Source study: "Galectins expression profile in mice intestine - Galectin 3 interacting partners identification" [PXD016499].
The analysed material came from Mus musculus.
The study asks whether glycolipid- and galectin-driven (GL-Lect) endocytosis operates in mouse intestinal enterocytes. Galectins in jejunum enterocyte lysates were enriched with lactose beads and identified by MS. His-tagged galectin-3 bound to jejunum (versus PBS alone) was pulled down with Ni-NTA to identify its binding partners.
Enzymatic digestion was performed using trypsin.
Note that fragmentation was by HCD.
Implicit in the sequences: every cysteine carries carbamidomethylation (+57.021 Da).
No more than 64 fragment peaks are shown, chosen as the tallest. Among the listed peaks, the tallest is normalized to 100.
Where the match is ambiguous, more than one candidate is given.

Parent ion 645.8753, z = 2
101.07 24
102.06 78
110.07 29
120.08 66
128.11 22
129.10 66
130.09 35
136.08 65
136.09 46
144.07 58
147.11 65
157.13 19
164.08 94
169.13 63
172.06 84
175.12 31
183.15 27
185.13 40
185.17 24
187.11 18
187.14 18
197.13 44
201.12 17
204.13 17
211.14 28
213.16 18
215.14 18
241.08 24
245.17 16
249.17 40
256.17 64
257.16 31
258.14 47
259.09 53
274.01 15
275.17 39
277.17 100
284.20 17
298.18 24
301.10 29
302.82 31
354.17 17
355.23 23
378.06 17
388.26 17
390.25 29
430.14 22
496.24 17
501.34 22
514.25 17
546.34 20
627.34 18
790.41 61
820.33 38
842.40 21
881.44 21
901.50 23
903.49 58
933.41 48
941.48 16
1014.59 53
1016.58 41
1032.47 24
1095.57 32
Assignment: (+26.02)-HLLGVEDLLQK [80%]
Measured neutral mass: 1289.736 Da
Annotation: 101.07 = immonium Q, 102.06 = immonium E, 110.07 = immonium H, 129.10 = y1-H2O, 130.09 = y1-NH3, 136.09 = a1, 147.11 = y1, 164.08 = b1, 249.17 = a2, 257.16 = y2-H2O, 258.14 = y2-NH3, 275.17 = y2, 277.17 = b2, 284.20 = LLG internal, 355.23 = LLQ internal, 388.26 = y3, 390.25 = b3, 501.34 = y4, 546.34 = b5, 790.41 = b7, 901.50 = y8, 903.49 = b8, 1014.59 = y9, 1016.58 = b9